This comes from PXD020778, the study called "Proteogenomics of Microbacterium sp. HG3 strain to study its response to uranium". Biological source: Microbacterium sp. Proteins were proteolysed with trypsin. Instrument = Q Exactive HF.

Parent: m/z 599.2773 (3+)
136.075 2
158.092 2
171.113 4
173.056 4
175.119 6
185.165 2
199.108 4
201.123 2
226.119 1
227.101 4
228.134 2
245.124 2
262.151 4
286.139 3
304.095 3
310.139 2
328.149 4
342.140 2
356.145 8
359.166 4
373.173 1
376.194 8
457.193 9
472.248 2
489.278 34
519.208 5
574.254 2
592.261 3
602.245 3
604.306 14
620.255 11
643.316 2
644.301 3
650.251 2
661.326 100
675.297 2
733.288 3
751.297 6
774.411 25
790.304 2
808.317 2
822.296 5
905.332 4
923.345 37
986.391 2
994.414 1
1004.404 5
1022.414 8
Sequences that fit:
1. TPEEYMGDVIGDLNSR [near certain, 99%]
Mods: none; Elemental formula: C75H118N20O29S; Monoisotopic mass: 1794.8094 Da; Precursor error: +0.4 ppm; Intensity explained: 95%; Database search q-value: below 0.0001
Peak assignments:
136.075,imm. Y
158.092,y1-NH3
171.113,a2
173.056,int. GD
175.119,y1
199.108,b2
227.101,int. PE
228.134,int. LN
245.124,y2-NH3
262.151,y2
286.139,int. IGD
304.095,int. MGD
310.139,b3-H2O
328.149,b3
356.145,int. PEE
359.166,y3-NH3
376.194,y3
457.193,b4
472.248,y4-NH3
489.278,y4
519.208,int. PEEY
592.261,a5
602.245,b5-H2O
604.306,y5
620.255,b5
643.316,y6-H2O
644.301,y6-NH3
650.251,int. PEEYM
661.326,y6
733.288,b6-H2O
751.297,b6
774.411,y7
790.304,b7-H2O
808.317,b7
905.332,b8-H2O
923.345,b8
994.414,a9
1004.404,b9-H2O
1022.414,b9